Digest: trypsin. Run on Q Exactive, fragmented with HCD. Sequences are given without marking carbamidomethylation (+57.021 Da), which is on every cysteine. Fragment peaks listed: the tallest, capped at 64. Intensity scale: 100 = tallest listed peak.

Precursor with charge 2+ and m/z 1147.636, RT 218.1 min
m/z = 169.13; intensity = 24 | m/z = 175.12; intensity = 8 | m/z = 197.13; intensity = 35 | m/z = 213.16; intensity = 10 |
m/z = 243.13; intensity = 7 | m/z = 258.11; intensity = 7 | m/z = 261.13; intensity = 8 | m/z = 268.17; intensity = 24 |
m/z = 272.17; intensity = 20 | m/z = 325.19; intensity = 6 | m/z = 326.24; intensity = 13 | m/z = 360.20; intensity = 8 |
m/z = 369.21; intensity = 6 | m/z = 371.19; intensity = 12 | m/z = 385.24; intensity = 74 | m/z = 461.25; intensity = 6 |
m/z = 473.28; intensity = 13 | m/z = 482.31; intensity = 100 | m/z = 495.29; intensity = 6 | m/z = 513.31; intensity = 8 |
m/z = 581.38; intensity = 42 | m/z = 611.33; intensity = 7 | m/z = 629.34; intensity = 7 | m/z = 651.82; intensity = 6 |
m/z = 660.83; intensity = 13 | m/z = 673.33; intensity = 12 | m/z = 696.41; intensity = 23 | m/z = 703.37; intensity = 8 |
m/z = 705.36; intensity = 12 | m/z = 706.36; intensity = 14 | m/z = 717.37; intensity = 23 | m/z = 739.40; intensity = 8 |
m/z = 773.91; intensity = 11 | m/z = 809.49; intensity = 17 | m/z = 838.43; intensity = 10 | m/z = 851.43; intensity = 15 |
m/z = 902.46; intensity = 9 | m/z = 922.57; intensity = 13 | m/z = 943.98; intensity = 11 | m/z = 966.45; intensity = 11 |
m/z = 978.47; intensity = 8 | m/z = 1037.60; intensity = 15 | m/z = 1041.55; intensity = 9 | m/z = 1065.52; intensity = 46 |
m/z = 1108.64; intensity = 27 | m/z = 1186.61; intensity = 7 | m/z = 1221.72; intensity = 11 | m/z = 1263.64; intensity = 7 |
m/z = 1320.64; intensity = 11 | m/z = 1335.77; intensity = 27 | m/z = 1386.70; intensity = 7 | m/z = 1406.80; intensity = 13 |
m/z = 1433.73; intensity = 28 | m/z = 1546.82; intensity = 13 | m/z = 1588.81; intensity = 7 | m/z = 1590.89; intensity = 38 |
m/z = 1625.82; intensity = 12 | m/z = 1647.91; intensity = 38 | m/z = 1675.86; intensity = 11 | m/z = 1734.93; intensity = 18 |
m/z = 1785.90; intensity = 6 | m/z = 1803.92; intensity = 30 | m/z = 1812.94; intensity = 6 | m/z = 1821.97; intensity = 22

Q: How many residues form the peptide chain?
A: Peptide length = 22 residues.

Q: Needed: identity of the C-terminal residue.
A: Arginine [R].

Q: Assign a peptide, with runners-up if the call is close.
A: IVLM(+15.99)SSGPSANIADIIDVPLPR
Estimated confidence: 90%

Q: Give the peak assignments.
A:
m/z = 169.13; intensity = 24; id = int(VP-CO) | m/z = 175.12; intensity = 8; id = y1 | m/z = 197.13; intensity = 35; id = int(VP) | m/z = 213.16; intensity = 10; id = b2 |
m/z = 243.13; intensity = 7; id = ? | m/z = 258.11; intensity = 7; id = ? | m/z = 261.13; intensity = 8; id = int(LM(+15.99)) | m/z = 268.17; intensity = 24; id = ? |
m/z = 272.17; intensity = 20; id = y2 | m/z = 325.19; intensity = 6; id = ? | m/z = 326.24; intensity = 13; id = b3 | m/z = 360.20; intensity = 8; id = int(VLM(+15.99)) |
m/z = 369.21; intensity = 6; id = ? | m/z = 371.19; intensity = 12; id = ? | m/z = 385.24; intensity = 74; id = ? | m/z = 461.25; intensity = 6; id = ? |
m/z = 473.28; intensity = 13; id = b4 | m/z = 482.31; intensity = 100; id = y4 | m/z = 495.29; intensity = 6; id = ? | m/z = 513.31; intensity = 8; id = ? |
m/z = 581.38; intensity = 42; id = y5 | m/z = 611.33; intensity = 7; id = ? | m/z = 629.34; intensity = 7; id = b6-H2O | m/z = 651.82; intensity = 6; id = ? |
m/z = 660.83; intensity = 13; id = ? | m/z = 673.33; intensity = 12; id = ? | m/z = 696.41; intensity = 23; id = y6 | m/z = 703.37; intensity = 8; id = ? |
m/z = 705.36; intensity = 12; id = ? | m/z = 706.36; intensity = 14; id = ? | m/z = 717.37; intensity = 23; id = ? | m/z = 739.40; intensity = 8; id = ? |
m/z = 773.91; intensity = 11; id = ? | m/z = 809.49; intensity = 17; id = y7 | m/z = 838.43; intensity = 10; id = ? | m/z = 851.43; intensity = 15; id = ? |
m/z = 902.46; intensity = 9; id = ? | m/z = 922.57; intensity = 13; id = y8 | m/z = 943.98; intensity = 11; id = ? | m/z = 966.45; intensity = 11; id = ? |
m/z = 978.47; intensity = 8; id = ? | m/z = 1037.60; intensity = 15; id = y9 | m/z = 1041.55; intensity = 9; id = y20 2+ | m/z = 1065.52; intensity = 46; id = ? |
m/z = 1108.64; intensity = 27; id = y10 | m/z = 1186.61; intensity = 7; id = b12 | m/z = 1221.72; intensity = 11; id = y11 | m/z = 1263.64; intensity = 7; id = ? |
m/z = 1320.64; intensity = 11; id = ? | m/z = 1335.77; intensity = 27; id = y12 | m/z = 1386.70; intensity = 7; id = ? | m/z = 1406.80; intensity = 13; id = y13 |
m/z = 1433.73; intensity = 28; id = ? | m/z = 1546.82; intensity = 13; id = ? | m/z = 1588.81; intensity = 7; id = ? | m/z = 1590.89; intensity = 38; id = y15 |
m/z = 1625.82; intensity = 12; id = ? | m/z = 1647.91; intensity = 38; id = y16 | m/z = 1675.86; intensity = 11; id = ? | m/z = 1734.93; intensity = 18; id = y17 |
m/z = 1785.90; intensity = 6; id = ? | m/z = 1803.92; intensity = 30; id = ? | m/z = 1812.94; intensity = 6; id = b18 | m/z = 1821.97; intensity = 22; id = y18

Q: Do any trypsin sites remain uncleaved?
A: None present.

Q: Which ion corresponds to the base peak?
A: The ion y4 gives the peak at m/z 482.31; it corresponds to the last 4 residues (PLPR), charge 1+.

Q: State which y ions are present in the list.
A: y1, y2, y4, y5, y6, y7, y8, y9, y10, y11, y12, y13, y15, y16, y17, y18 and y20.

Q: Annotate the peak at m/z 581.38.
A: m/z 581.38 represents y5, namely the last 5 residues (VPLPR), charge 1+.